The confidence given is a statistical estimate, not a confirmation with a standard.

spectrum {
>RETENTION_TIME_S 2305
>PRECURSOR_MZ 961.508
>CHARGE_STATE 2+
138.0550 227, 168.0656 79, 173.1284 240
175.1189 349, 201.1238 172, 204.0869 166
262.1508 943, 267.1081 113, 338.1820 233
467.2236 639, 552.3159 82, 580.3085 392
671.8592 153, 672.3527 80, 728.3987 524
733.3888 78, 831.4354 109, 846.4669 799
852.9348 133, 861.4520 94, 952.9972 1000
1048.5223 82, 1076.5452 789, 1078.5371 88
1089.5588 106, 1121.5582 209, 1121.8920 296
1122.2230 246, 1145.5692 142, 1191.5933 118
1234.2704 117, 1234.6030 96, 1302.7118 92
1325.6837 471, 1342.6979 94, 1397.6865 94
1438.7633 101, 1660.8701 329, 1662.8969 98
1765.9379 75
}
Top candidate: SIHEIPRQDILTQESR
Estimated confidence: confident, 99%
Lower-ranked matches: -
PTMs: none; Molecular formula: C81H136N26O28; Calculated monoisotopic mass: 1921.0017 Da; Backbone bonds with an ion: 10 of 15; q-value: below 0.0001; Protein: Nuclear receptor corepressor 1 (Ncor1, Q60974)
Fragment assignments: a2 at 173.1284; y1 at 175.1189; b2 at 201.1238; y2 at 262.1508; int. HE at 267.1081; b3 at 338.1820; b4 at 467.2236; a5 at 552.3159; b5 at 580.3085; y11^2 at 671.8592; y12^2 at 728.3987; y6 at 733.3888; y7 at 846.4669; y14-NH3^2 at 852.9348; y14^2 at 861.4520; parent-NH3^2 at 952.9972; b9 at 1076.5452; y9 at 1089.5588; b11 at 1302.7118; y11-NH3 at 1325.6837; y11 at 1342.6979; y12-NH3 at 1438.7633; b14 at 1660.8701

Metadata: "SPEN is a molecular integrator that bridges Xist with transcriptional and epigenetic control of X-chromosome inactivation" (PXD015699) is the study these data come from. Species sampled: Mus musculus. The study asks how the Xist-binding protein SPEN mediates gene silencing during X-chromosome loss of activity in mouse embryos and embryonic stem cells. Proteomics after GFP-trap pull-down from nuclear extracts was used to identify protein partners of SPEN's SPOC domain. Conditions of this sample: material: nuclear extract; extract: GFP-trap immunoprecipitate. Proteins were proteolysed with trypsin. Tandem mass spectra were obtained on Q Exactive HF-X by means of HCD fragmentation.